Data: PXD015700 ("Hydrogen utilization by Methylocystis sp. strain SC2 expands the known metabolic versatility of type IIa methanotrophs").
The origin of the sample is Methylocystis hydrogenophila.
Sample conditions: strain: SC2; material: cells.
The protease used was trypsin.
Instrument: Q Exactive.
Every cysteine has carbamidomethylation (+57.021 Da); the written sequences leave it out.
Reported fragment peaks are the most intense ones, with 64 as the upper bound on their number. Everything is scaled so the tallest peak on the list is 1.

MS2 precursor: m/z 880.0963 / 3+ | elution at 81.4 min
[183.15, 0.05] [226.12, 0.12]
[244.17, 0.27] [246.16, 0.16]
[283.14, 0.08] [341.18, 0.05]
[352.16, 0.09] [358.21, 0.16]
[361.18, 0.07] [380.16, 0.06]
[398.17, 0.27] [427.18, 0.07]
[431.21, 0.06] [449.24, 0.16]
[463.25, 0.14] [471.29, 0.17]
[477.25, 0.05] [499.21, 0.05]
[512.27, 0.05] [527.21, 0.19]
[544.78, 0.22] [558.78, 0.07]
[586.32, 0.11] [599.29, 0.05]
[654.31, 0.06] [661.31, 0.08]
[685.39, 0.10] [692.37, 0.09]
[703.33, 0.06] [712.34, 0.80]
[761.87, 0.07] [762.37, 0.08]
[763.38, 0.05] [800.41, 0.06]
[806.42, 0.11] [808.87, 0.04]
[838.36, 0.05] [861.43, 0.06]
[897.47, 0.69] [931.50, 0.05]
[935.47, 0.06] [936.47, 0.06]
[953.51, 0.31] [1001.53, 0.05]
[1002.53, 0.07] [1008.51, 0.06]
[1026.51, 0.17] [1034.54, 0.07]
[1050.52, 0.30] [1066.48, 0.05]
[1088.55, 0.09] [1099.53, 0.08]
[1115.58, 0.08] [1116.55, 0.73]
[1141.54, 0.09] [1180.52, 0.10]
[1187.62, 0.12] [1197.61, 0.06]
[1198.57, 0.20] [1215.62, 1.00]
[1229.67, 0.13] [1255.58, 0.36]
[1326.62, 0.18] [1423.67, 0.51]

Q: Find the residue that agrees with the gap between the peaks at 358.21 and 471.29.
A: The match is leucine or isoleucine (L/I): gap 113.08, residue mass 113.08.

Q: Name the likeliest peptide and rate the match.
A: SGPISLHNFYVPAGGDEPDVDINPK - high

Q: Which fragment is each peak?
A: int PAG = 226.12, y2+ = 244.17, int PAGG = 283.14, y3-NH3+ = 341.18, y3+ = 358.21, int PAGGD = 398.17, int PDVD = 427.18, y8++ = 449.24, y4+ = 471.29, b9++ = 477.25, int PAGGDE = 527.21, b10++ = 558.78, y5+ = 586.32, int PDVDIN = 654.31, y6+ = 685.39, b7+ = 692.37, y14-H2O++ = 703.33, y14++ = 712.34, y15++ = 761.87, y7+ = 800.41, b8+ = 806.42, y8+ = 897.47, b9-H2O+ = 935.47, y9-H2O+ = 1008.51, y9+ = 1026.51, a10+ = 1088.55, b10+ = 1116.55, y10+ = 1141.54, a11+ = 1187.62, b11-H2O+ = 1197.61, b11+ = 1215.62, y12+ = 1255.58, y13+ = 1326.62, y14+ = 1423.67

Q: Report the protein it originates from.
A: Exodeoxyribonuclease III (xth, A0ABX6ELS5, Methylocystis rosea), residues 104 to 128.

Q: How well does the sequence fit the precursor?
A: Calc. m/z 880.0976, error -1.5 ppm.

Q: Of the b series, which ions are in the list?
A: b7, b8, b9, b10 and b11.

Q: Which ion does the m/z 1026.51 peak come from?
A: The ion observed at m/z 1026.51 is y9+. It represents the last 9 residues (EPDVDINPK), charge 1+.